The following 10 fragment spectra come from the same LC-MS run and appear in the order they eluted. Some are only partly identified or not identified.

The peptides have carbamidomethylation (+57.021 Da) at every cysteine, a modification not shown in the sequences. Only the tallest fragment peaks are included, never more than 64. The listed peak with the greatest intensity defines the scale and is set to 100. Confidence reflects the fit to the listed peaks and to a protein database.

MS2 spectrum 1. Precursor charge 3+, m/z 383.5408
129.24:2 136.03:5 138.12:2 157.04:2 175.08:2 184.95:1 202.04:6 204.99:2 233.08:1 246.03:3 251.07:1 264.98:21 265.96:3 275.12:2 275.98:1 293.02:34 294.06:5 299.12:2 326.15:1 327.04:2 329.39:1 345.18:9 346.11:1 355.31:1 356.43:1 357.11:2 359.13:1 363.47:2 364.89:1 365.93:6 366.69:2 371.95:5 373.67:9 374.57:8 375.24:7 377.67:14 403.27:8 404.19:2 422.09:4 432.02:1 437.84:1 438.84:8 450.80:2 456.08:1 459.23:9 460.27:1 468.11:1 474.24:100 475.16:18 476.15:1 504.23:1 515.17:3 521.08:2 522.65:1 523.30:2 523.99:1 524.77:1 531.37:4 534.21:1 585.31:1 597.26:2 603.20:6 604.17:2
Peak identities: y2 at 275.12, b6 2+ or y6 2+ at 373.67, a3 at 375.24, parent-H2O 3+ at 377.67, y3 or b3 at 403.27, y4 at 531.37
ID: CLESQKQKK (85%)
Molecular formula: C47H85N15O16S
Monoisotopic mass: 1147.6019 Da
Cleavages seen: 2 of 8
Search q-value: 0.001

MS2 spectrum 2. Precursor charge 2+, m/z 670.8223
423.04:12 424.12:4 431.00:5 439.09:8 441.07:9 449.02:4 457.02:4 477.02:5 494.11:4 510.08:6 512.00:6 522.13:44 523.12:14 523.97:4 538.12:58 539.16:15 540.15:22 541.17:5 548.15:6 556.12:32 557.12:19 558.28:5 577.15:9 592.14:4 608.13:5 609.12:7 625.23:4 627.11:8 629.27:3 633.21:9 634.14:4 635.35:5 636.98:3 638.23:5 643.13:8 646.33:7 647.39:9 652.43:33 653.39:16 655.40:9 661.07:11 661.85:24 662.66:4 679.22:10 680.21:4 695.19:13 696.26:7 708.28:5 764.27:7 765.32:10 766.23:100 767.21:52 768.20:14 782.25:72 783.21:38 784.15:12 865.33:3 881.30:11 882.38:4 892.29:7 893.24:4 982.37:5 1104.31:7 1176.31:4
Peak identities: b5 at 577.15, y6 at 633.21, y6 isotope at 634.14, parent-H2O 2+ at 661.85, b6 at 708.28, y7 at 764.27, b7 at 765.32, y8 at 892.29, y8 isotope at 893.24
ID: (pyro)-QHSLQMGSSVQR (90%)
Molecular formula: C54H89N19O19S
Monoisotopic mass: 1339.6303 Da
Cleavages seen: 4 of 11
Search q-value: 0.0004

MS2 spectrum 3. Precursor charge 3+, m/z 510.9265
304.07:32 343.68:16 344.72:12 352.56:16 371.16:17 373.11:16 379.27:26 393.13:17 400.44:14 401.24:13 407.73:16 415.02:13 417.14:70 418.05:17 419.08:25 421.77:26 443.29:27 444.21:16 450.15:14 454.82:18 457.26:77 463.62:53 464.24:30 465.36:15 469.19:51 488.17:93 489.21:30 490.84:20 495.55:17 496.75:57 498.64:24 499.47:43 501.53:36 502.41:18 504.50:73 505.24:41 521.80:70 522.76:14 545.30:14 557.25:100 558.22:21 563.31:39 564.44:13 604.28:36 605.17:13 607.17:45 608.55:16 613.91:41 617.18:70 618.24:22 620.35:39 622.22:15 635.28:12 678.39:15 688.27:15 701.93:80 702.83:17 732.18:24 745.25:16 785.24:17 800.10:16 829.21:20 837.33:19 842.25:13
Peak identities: y3-H2O or a4 at 373.11, y4 or b5 at 488.17, parent-H2O 3+ at 505.24, y5 or b6 at 617.18, b12 2+ at 635.28, y6 at 688.27
ID: VVSDSELLAEPESR (85%)
Molecular formula: C64H107N17O26
Monoisotopic mass: 1529.7573 Da
Cleavages seen: 2 of 13
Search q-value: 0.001

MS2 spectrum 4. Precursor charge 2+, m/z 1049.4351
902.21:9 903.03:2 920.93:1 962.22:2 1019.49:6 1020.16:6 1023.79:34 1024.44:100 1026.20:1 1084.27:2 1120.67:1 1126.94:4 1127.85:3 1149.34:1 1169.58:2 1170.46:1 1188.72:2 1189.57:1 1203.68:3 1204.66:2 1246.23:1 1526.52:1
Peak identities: b8-NH3 at 1019.49
ID: CPWQEFTSYQDYSSGSR (60%)

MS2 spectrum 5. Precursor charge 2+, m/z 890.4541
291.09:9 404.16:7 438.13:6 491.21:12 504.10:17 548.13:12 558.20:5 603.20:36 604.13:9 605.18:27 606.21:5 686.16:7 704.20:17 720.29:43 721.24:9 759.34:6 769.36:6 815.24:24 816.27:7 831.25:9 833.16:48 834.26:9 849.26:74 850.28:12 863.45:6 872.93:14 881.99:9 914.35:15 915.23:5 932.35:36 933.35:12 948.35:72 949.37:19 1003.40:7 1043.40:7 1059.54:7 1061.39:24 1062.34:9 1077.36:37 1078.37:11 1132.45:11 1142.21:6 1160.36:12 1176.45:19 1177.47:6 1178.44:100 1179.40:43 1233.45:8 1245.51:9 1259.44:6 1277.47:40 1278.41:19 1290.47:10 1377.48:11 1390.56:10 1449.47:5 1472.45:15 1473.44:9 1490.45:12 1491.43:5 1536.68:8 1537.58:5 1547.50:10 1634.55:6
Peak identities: y8 2+ at 438.13, y14 2+ at 769.36, y15 2+ at 833.16, y10 or b10-H2O at 1132.45, y11 or b11-H2O at 1245.51, b13-NH3 at 1390.56, y14 at 1536.68, y14 isotope at 1537.58
ID: DKSGFIEEDELGSILK (90%)
Molecular formula: C78H126N18O29
Monoisotopic mass: 1778.8938 Da
Cleavages seen: 3 of 15
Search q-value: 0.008

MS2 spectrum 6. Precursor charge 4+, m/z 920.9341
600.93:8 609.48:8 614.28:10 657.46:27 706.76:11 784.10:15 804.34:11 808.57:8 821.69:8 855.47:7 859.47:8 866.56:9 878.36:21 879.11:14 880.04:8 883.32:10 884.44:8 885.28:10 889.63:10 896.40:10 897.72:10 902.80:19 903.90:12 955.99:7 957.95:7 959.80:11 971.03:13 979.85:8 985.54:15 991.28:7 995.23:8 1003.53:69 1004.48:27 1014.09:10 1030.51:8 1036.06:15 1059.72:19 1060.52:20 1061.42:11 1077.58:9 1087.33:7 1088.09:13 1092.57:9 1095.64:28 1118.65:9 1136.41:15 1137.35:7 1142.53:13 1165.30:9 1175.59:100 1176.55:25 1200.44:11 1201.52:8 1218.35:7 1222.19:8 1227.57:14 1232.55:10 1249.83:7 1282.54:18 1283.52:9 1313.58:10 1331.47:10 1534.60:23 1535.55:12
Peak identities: b8 at 804.34, y22 3+ at 855.47, y15 2+ at 866.56, y17 2+ at 1003.53, y27 3+ at 1030.51, y29 3+ at 1088.09, y19 2+ at 1095.64, y30 3+ at 1142.53, y20 2+ at 1175.59, b12 at 1218.35, y21 2+ at 1232.55, y22 2+ at 1282.54, b13-H2O at 1313.58
ID: AGQYDGLVELATICALCNDSSLDFNETKGVYEK (90%)
Molecular formula: C158H246N40O57S2
Monoisotopic mass: 3679.7022 Da
Cleavages seen: 10 of 32
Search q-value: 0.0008

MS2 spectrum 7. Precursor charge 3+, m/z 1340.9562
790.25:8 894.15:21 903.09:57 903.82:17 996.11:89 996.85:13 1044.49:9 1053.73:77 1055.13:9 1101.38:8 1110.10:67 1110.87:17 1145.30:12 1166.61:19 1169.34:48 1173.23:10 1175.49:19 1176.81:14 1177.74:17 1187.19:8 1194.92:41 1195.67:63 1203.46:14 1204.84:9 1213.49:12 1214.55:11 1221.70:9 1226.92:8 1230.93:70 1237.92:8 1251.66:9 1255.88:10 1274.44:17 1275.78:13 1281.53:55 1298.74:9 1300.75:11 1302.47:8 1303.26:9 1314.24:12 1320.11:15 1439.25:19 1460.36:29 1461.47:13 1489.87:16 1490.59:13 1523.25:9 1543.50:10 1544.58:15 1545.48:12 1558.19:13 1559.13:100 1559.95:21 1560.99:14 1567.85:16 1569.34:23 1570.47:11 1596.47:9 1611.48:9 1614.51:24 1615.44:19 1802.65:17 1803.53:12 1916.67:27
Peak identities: y15 2+ at 790.25, y17 2+ at 903.09, y18 2+ at 996.11, y19 2+ at 1053.73, y20 2+ at 1110.10, y21 2+ at 1166.61, y22 2+ at 1194.92, y11 at 1203.46, b22 2+ or y23-H2O 2+ at 1221.70, y23 2+ at 1230.93, y12 at 1274.44, y24 2+ at 1281.53, b24 2+ at 1300.75, y27 2+ at 1439.25, b13 at 1460.36, b13 isotope at 1461.47, y28 2+ at 1489.87, b14-H2O at 1543.50, b15-H2O at 1614.51, b15-H2O isotope at 1615.44, b17 at 1802.65, b17 isotope at 1803.53
ID: (pyro)-QAIDDDCNQTGQMTAGLLDWPQGTFASQVTLEGDKVK (90%)
Molecular formula: C171H266N46O62S2
Monoisotopic mass: 4019.8517 Da
Cleavages seen: 14 of 36
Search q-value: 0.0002

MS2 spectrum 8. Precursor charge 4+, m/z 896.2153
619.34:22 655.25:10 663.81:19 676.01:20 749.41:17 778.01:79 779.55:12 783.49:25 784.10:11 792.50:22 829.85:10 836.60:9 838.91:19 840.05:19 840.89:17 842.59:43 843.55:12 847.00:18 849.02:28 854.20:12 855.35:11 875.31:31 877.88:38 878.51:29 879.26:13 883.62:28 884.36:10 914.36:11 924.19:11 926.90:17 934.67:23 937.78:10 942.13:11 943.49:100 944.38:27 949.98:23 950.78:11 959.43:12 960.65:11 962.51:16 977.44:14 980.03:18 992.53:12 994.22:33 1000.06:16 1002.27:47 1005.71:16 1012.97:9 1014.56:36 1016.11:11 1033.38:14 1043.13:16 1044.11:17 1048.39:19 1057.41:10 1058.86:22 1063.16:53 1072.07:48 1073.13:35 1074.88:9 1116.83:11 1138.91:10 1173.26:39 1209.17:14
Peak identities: y5 at 655.25, y14 2+ at 778.01, b14 2+ at 792.50, y15 2+ at 842.59, b15 2+ at 849.02, y16 2+ at 877.88, y7 at 883.62, y17 2+ at 943.49, b17 2+ at 949.98, y18 2+ at 1000.06, b18 2+ at 1014.56, b19 2+ at 1043.13, y20 2+ at 1072.07, b20 2+ at 1116.83, b21 2+ at 1173.26
ID: LPHMWGQSLYILGSLMAEGFLAPGEIDPLNRR (90%)
Molecular formula: C163H253N43O44S2
Monoisotopic mass: 3580.8323 Da
Cleavages seen: 11 of 31
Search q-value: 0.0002

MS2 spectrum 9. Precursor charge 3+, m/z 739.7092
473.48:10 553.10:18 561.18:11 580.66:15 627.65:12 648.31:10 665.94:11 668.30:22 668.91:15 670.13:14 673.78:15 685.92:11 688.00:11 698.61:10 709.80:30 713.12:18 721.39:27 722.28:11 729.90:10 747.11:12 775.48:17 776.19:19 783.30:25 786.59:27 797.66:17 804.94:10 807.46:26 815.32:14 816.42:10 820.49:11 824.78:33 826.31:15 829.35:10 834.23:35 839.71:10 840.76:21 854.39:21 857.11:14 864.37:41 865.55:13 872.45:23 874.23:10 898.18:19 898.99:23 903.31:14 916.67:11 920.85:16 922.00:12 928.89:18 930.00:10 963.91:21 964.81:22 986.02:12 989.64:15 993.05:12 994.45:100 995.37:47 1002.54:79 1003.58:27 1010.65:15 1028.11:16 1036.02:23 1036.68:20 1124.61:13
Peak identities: b5 at 561.18, y6 at 668.30, b14 2+ at 709.80, b15 2+ at 775.48, b16 2+ at 824.78, y17 2+ at 872.45, y18 2+ at 928.89, b9 at 989.64, y19 2+ at 1002.54, b20 2+ at 1036.02
ID: NVFLSPMSISSALAMVFM(ox)GAK (50%); or NVFLSPM(ox)SISSALAMVFMGAK (35%); or NVFLSPMSISSALAM(ox)VFMGAK (5%)

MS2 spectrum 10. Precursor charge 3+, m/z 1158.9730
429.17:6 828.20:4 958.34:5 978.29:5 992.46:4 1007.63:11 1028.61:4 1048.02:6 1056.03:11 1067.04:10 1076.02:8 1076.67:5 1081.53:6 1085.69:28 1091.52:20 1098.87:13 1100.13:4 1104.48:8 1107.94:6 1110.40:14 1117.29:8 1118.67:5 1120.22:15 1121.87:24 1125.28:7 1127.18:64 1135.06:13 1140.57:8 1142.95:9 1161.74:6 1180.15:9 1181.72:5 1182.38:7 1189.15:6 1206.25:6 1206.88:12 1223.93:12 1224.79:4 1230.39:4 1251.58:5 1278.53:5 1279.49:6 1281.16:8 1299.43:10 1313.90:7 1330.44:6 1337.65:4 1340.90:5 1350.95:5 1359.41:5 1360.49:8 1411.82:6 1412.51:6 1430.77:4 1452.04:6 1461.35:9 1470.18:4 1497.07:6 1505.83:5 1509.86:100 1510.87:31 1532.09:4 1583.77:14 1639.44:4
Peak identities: b9 at 1028.61, y27 3+ at 1056.03, y19 2+ at 1098.87, y29-H2O 3+ or y10 at 1120.22, y21 2+ at 1223.93, b11 at 1278.53, y24 2+ at 1411.82, y25 2+ at 1461.35, y26 2+ at 1509.86, y27 2+ at 1583.77
ID: VPLFPVFDLSYFIVSIIYLKYEPGAVELSR (60%); or VPLFPVFDLSYFIVSILYLKYEPGAVELSR (30%)

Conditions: The digest was prepared with trypsin. Frag. method: CID. Expect fragment mass errors of up to 0.5 m/z.